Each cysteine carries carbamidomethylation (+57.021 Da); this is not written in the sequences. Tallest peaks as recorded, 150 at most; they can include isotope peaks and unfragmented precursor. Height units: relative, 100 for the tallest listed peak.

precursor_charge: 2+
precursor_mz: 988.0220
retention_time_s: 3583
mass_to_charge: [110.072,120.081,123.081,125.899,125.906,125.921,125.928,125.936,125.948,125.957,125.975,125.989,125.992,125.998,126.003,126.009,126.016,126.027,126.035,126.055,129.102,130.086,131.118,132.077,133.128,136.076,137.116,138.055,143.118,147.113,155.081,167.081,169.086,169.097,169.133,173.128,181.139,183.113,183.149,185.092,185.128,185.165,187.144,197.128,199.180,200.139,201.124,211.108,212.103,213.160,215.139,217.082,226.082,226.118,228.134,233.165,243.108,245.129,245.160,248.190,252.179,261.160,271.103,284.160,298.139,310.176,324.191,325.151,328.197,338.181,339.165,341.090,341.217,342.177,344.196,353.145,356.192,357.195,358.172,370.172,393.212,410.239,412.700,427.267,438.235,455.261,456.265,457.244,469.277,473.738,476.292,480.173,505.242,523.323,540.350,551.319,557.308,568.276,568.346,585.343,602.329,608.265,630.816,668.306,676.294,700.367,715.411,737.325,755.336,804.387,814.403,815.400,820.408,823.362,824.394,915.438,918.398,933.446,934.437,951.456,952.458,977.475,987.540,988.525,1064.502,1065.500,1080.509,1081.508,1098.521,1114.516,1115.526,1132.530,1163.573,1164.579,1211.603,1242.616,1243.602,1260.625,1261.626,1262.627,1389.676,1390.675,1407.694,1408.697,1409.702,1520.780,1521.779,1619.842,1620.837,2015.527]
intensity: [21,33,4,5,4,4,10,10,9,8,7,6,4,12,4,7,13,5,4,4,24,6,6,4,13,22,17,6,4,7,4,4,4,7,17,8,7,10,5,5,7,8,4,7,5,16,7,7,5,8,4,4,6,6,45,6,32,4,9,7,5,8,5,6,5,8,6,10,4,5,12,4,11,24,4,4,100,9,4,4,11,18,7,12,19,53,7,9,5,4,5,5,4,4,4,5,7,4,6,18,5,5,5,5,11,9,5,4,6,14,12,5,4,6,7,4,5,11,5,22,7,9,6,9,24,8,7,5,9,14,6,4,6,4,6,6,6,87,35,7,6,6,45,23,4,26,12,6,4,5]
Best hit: LNQVIFPVSYNDKFYK (confidence 99%)
Mods: none; Elemental formula: C95H139N21O25; Precursor mass error: +2.2 ppm; Matched intensity: 61%; Cleavages seen: 14 of 15; Source protein: N-alpha-acetyltransferase 50 (NAA50, Q9GZZ1); Residues: 22-37; Taxon: Homo sapiens; Neutral mass: 1974.029 Da; Stretches of unproven order: L1-N2
Peak labels: 120.08: imm(F) | 129.10: y1-18 | 130.09: y1-17 | 136.08: imm(Y) | 147.11: y1 | 169.13: int. PV-28 | 185.17: int. VI-28 | 197.13: int. PV | 200.14: a2 | 211.11: b2-17 | 213.16: int. VI | 228.13: b2 | 233.17: int. IF-28 | 243.11: int. NQ | 245.13: int. FP | 261.16: int. IF | 284.16: int. PVS | 310.18: y2 | 328.20: a3 | 338.18: b3-18 | 339.17: b3-17 | 341.22: int. QVI | 342.18: int. NQV | 344.20: int. FPV | 356.19: b3 | 357.20: b3 13C | 358.17: int. NDK | 427.27: a4 | 438.24: b4-17 | 455.26: b4 | 456.27: b4 13C | 457.24: y3 | 480.17: int. SYND | 505.24: int. NDKF | 540.35: a5 | 551.32: b5-17 | 568.35: b5 | 585.34: y4 | 630.82: y10(2+) | 676.29: int. PVSYND | 700.37: y5 | 715.41: b6 | 814.40: y6 | 815.40: y6 13C | 977.48: y7 | 1064.50: y8 | 1065.50: y8 13C | 1163.57: y9 | 1164.58: y9 13C | 1242.62: y10-18 | 1243.60: y10-17 | 1260.63: y10 | 1261.63: y10 13C | 1262.63: y10 13C2 | 1389.68: y11-18 | 1390.68: y11-18 13C | 1407.69: y11 | 1408.70: y11 13C | 1409.70: y11 13C2 | 1520.78: y12 | 1521.78: y12 13C | 1619.84: y13 | 1620.84: y13 13C

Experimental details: Taxon: Homo sapiens. Experimental condition: strain: DG75; material: Burkitt lymphoma cells; extract: phosphotyrosine enrichment; method: Q Exactive LC-MS/MS. Protease for the digest: trypsin. Fragmentation | HCD.